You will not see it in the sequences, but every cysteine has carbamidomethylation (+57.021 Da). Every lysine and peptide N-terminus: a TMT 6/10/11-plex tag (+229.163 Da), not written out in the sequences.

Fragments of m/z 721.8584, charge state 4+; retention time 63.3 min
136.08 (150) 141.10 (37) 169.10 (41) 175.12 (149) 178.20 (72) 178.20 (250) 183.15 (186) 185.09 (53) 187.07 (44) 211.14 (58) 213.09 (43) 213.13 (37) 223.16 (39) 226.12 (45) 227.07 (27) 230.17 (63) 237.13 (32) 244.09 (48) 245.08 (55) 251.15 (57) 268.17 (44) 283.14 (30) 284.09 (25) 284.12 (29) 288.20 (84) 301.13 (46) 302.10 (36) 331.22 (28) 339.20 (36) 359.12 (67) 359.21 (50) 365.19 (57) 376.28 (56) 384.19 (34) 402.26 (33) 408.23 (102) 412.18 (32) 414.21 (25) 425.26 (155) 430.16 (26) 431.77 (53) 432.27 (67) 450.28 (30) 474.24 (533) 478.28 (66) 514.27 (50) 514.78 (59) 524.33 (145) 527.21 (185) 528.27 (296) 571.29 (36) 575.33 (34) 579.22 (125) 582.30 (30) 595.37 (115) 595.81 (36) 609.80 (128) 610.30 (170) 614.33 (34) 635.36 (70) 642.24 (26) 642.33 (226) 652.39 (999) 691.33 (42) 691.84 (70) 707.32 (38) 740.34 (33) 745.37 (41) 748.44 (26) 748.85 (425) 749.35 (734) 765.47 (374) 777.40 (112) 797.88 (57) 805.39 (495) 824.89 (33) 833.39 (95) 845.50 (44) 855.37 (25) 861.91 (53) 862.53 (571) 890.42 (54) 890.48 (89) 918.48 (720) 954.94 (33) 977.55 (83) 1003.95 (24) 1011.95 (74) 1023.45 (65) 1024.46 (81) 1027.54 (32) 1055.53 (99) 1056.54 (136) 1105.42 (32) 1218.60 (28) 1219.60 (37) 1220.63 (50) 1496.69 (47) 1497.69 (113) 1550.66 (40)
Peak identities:
  652.39 y(6)
  749.35 b(10)++ isotope
  918.48 b(6)
  862.53 y(8)
  474.24 b(2)
  805.39 b(5)
  748.85 b(10)++
  765.47 y(7)
  528.27 b(7)++
  642.33 b(4)
  183.15 internal PL-CO
  527.21 internal PAGGED
  610.30 b(8)++ isotope
  425.26 y(3)
  136.08 imm Y
  175.12 y(1)
  524.33 y(4)
  609.80 b(8)++
  579.22 internal HYYD
  595.37 y(5)
  777.40 a(5)
  408.23 y(3)-NH3
  1055.53 b(7)
  890.48 a(6)
  288.20 y(2)
  977.55 y(9)
  1011.95 b(16)++
  635.36 y(6)-NH3
  691.84 b(9)++ isotope
  359.12 internal GGED
  230.17 whole tag
  211.14 internal PL
  365.19 internal GAVH
  251.15 internal LH
  245.08 internal ED
  185.09 internal DP-CO
  431.77 y(8)++
  359.21 b(1)
  1220.63 y(12)
  244.09 internal GGE
  1496.69 b(10)
  301.13 internal HY
  226.12 internal PAG
  187.07 internal GE
  268.17 internal PLG
  845.50 y(8)-NH3
  213.09 internal DP
  691.33 b(9)++
  169.10 internal PA
  745.37 internal PAYLHY
  223.16 internal LH-CO
  1219.60 b(8) isotope
  141.10 internal PA-CO
  213.13 y(3)++
  571.29 b(3)
  302.10 internal GED
  339.20 internal PLGA
  575.33 internal PLGAVH
  614.33 a(4)
  1027.54 a(7)
  412.18 internal PAGGE
  237.13 internal VH
  582.30 internal PAYLH
  283.14 internal PAGG
  284.12 internal DPA
  331.22 a(1)
  1218.60 b(8)
  227.07 internal ED-H2O
  748.44 y(7)-NH3
  414.21 internal YLH
  284.09 internal GED-H2O
Best candidate: EDPAYLHYYDPAGGEDPLGAVHLR [99%]
Formula: C128[13C]4H191N32[15N]O40 | Precursor mass error: +0.5 ppm | Matched intensity: 85% | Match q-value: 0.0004 | Order not fixed by the main ion series: P11-A12, G13-E15

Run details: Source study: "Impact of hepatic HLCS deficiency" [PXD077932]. The sample is from Mus musculus. Sample details: run type: fraction series; material: liver; genotype: Hlcs floxed; time: 24 h fasted; tmt mix: eGFP-injected control and iCre-injected Hlcs liver knockout; fraction: 19. Enzyme: trypsin. Fragmentation was carried out by HCD, with Orbitrap Fusion Lumos as the instrument.